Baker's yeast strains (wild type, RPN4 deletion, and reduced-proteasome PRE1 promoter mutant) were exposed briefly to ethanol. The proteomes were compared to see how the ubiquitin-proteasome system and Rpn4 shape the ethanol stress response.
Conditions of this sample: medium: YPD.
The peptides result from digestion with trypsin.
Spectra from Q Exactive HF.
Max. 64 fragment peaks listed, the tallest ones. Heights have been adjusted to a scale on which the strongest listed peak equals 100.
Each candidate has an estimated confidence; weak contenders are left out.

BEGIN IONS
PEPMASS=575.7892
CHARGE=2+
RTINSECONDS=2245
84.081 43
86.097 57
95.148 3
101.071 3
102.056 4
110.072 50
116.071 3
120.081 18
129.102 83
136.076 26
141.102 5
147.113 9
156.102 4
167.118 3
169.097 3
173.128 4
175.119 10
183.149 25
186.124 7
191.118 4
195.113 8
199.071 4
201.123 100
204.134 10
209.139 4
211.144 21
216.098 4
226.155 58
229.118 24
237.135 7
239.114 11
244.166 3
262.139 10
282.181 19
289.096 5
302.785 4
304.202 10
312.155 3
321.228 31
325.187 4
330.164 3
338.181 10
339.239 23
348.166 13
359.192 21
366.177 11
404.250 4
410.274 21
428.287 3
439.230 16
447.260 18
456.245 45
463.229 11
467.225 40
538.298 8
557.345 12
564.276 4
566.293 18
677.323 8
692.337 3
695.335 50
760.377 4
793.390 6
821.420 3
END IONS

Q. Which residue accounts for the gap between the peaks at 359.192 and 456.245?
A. Observed 97.053, residue mass 97.053, matched to proline (P).

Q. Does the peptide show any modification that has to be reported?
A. No, none.

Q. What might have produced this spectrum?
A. {"DLTHVEPPKD": "confident"}

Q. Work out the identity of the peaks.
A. 201.123 [a2], 226.155 [internal PK], 86.097 [L/I immonium], 110.072 [H immonium], 695.335 [b6], 456.245 [y4], 84.081 [K-NH3 immonium], 467.225 [b4], 229.118 [b2], 359.192 [y3], 566.293 [b5], 439.230 [a4], 348.166 [b6 2+], 463.229 [internal HVEP], 366.177 [internal HVE], 239.114 [internal TH], 262.139 [y2], 338.181 [internal THV], 195.113 [internal PP], 538.298 [a5], 677.323 [b6-H2O], 237.135 [internal HV], 102.056 [E immonium], 209.139 [internal HV-CO], 821.420 [y7], 330.164 [b3], 167.118 [internal PP-CO], 312.155 [b3-H2O]

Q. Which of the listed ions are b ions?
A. b2, b3, b4, b5 and b6.

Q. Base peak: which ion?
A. Ion a2 is the peak at m/z 201.123: the first 2 residues (DL), charge 1+, minus CO.

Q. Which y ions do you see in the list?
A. y2, y3, y4 and y7.